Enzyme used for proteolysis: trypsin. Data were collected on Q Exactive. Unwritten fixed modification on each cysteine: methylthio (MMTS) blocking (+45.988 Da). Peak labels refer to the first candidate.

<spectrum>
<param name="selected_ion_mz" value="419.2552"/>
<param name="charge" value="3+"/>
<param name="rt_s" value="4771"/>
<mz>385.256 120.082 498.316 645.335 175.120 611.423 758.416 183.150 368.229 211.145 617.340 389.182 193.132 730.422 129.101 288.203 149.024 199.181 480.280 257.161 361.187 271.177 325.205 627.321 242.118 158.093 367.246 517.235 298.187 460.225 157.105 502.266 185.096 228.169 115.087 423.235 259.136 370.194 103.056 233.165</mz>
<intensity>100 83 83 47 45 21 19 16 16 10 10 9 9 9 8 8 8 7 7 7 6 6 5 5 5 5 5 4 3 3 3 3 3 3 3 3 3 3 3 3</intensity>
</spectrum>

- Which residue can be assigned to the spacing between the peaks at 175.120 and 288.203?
  The gap is 113.083, which matches leucine or isoleucine (L/I), residue mass 113.084.

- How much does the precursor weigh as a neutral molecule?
  1254.744 Da, calculated as (m/z − 1.00728) × 3.

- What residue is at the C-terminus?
  Arginine (R).

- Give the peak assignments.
  120.082 -> Imm-F, 158.093 -> y1-NH3, 175.120 -> y1, 183.150 -> internal LP-CO, 193.132 -> y3++, 211.145 -> internal LP, 257.161 -> b3, 271.177 -> y2-NH3, 288.203 -> y2, 367.246 -> y3-H2O, 368.229 -> y3-NH3, 385.256 -> y3, 389.182 -> internal PSGF, 423.235 -> b5-H2O, 502.266 -> internal PSGFI, 611.423 -> y5, 617.340 -> a7, 627.321 -> b7-H2O, 645.335 -> b7, 730.422 -> a8, 758.416 -> b8

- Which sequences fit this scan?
  KGAPSGFILPIR
How sure: 0.99
Runners-up: none

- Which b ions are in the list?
  b3, b7 and b8.

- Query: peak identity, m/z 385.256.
  What appears at m/z 385.256 is y3, namely the last 3 residues (PIR), charge 1+.

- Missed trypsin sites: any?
  Total missed: 1 (after K1).